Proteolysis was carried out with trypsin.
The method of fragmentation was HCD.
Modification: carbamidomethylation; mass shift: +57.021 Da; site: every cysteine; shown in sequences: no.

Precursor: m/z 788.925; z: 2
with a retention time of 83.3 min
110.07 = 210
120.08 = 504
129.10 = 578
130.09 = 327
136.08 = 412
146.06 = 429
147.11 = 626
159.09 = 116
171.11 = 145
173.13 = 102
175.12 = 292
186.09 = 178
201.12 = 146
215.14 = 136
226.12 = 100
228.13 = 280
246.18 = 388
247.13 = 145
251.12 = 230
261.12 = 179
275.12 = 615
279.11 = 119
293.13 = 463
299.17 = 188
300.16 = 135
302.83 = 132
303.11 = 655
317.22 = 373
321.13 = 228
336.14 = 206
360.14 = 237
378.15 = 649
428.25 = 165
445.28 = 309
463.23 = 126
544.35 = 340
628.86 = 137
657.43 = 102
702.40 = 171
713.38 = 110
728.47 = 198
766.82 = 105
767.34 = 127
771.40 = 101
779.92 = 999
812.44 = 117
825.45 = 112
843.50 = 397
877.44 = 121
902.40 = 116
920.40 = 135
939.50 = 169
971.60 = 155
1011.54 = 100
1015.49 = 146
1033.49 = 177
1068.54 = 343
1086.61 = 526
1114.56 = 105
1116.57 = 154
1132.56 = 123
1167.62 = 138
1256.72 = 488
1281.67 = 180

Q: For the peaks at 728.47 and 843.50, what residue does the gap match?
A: The separation is 115.03, consistent with aspartate (D) at residue mass 115.03.

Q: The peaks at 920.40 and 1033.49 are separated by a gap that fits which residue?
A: Observed 113.09, residue mass 113.08, matched to leucine or isoleucine (L/I).

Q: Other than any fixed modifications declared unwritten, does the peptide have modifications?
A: Yes. Modification(s): an acetaldehyde adduct on the N-terminus and oxidation on M1.

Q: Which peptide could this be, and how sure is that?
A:
  [Delta:H(2)C(2)]-M[Oxidation]FGIDKDAIVQAVK (confidence 90%)

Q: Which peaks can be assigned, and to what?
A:
- 120.08: immonium F
- 129.10: y1-H2O
- 130.09: y1-NH3
- 146.06: a1
- 147.11: y1
- 171.11: internal-GI
- 228.13: internal-VQ
- 246.18: y2
- 293.13: a2
- 299.17: internal-VQA
- 300.16: internal-DAI
- 303.11: b2-H2O
- 317.22: y3
- 321.13: b2
- 360.14: b3-H2O
- 378.15: b3
- 428.25: y4-NH3
- 445.28: y4
- 544.35: y5
- 628.86: y12^2
- 657.43: y6
- 702.40: y13^2
- 728.47: y7
- 779.92: parent-H2O^2
- 843.50: y8
- 902.40: b8-H2O
- 920.40: b8
- 971.60: y9
- 1015.49: b9-H2O
- 1033.49: b9
- 1086.61: y10
- 1114.56: b10-H2O
- 1132.56: b10
- 1256.72: y12

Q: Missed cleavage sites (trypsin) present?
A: 1 missed, following K6.

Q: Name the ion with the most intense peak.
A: m/z: 779.92 | Ion: parent-H2O^2 | Description: the whole peptide after loss of water

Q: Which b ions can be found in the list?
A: b2, b3, b8, b9 and b10.